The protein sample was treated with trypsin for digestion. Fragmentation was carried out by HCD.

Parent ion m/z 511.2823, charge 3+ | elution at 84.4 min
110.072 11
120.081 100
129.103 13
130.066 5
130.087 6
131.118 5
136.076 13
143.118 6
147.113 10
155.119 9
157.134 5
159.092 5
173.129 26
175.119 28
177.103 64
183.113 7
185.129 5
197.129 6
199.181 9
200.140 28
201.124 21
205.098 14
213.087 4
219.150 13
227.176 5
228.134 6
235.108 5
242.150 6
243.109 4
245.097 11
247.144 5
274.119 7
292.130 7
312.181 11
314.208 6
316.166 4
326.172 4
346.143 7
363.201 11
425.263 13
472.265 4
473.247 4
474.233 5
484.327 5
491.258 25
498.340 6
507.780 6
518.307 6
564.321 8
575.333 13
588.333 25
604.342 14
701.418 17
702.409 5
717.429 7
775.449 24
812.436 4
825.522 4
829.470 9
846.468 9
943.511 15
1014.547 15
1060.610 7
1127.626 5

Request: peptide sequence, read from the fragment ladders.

With a charge of 3+, the precursor at m/z 511.2823 amounts to 1530.825 Da as a neutral molecule.

The y series goes from the C-terminus, and its starting value is water plus a proton (19.018):
y1 175.119: +156.101 = R
y2 312.181: +137.062 = H
y3 425.263: +113.082 = L/I
y4 588.333: +163.070 = Y
y5 701.418: +113.085 = L/I
y6 829.470: +128.052 = Q
y7 943.511: +114.041 = N
y8 1014.547: +71.036 = A
y9 1127.626: +113.079 = L/I
What remains between the final y ion and the whole peptide (MH+)? 404.21 = a gap, left open

b series, read from the N-terminus, starting from a proton (1.007):
b2 205.098: +204.091 = possibly F + G (order not shown)
b3 292.130: +87.032 = S
b5 518.307: +226.177 = maybe L/I + L/I

Given the precursor mass, the b ion at 292.130 and the y ion at 1127.626 break bonds that are 113.08 apart: L/I

These singly charged ions give only part of the sequence: {204.091}SLLANQLYLHR. Each L may be isoleucine.

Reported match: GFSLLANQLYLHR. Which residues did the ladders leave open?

Gap 204.091 -> GF (204.090)
Peptide mass: 1530.831 Da (calculated).

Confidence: 99%
Matched peaks:
- 110.072: immonium H
- 120.081: immonium F
- 136.076: immonium Y
- 157.134: int LA-CO
- 173.129: int SL-CO
- 175.119: y1
- 177.103: a2
- 183.113: int SL-H2O
- 185.129: int LA
- 199.181: int LL-CO
- 201.124: int SL
- 205.098: b2
- 227.176: int LL
- 235.108: int FS
- 242.150: int QL
- 243.109: int NQ
- 274.119: b3-H2O
- 292.130: b3
- 312.181: y2
- 314.208: int SLL
- 425.263: y3
- 472.265: y7(2+)
- 507.780: y8(2+)
- 518.307: b5
- 564.321: y9(2+)
- 588.333: y4
- 701.418: y5
- 812.436: y6-NH3
- 829.470: y6
- 943.511: y7
- 1014.547: y8
- 1127.626: y9